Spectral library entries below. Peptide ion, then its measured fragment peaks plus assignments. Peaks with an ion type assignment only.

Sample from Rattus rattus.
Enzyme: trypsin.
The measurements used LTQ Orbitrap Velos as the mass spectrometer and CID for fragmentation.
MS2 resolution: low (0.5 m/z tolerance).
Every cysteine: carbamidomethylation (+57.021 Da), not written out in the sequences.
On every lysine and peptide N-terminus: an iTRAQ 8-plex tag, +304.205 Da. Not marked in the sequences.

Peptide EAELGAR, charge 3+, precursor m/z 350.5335
mz[208.6] = 13 = y4++,
mz[246.2] = 6 = y2,
mz[264.2] = 5 = y5-H2O++,
mz[273.0] = 10 = y5++,
mz[303.2] = 100 = y3,
mz[308.7] = 32 = y6++,
mz[317.8] = 21 = b3++,
mz[374.3] = 30 = b4++,
mz[402.8] = 4 = b5++,
mz[416.3] = 49 = y4,
mz[417.3] = 8 = y4 isotope,
mz[434.3] = 49 = b1,
mz[435.3] = 4 = b1 isotope,
mz[505.2] = 16 = b2,
mz[545.3] = 9 = y5,
mz[616.3] = 8 = y6,
mz[634.4] = 49 = b3,
mz[635.4] = 4 = b3 isotope
Confidence: 0.99

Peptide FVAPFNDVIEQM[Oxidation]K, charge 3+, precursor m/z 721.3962
mz[451.4] = 60 = y1,
mz[484.9] = 18 = y5++,
mz[534.4] = 11 = y6++,
mz[548.5] = 36 = b7++,
mz[551.4] = 48 = b2,
mz[597.8] = 26 = b8++,
mz[598.5] = 87 = y2,
mz[599.4] = 13 = y2 isotope,
mz[622.5] = 90 = b3,
mz[623.5] = 22 = b3 isotope,
mz[645.5] = 28 = b9-H2O++,
mz[654.7] = 16 = b9++,
mz[726.5] = 11 = y3,
mz[771.3] = 16 = y10++,
mz[837.5] = 11 = y4-H2O,
mz[855.6] = 84 = y4,
mz[856.7] = 100 = b12++,
mz[968.6] = 40 = y5,
mz[969.7] = 17 = y5 isotope,
mz[1095.7] = 50 = b7,
mz[1096.6] = 24 = b7 isotope,
mz[1194.7] = 51 = b8,
mz[1195.7] = 27 = b8 isotope,
mz[1307.8] = 27 = b9,
mz[1308.8] = 20 = b9 isotope
Confidence: 0.99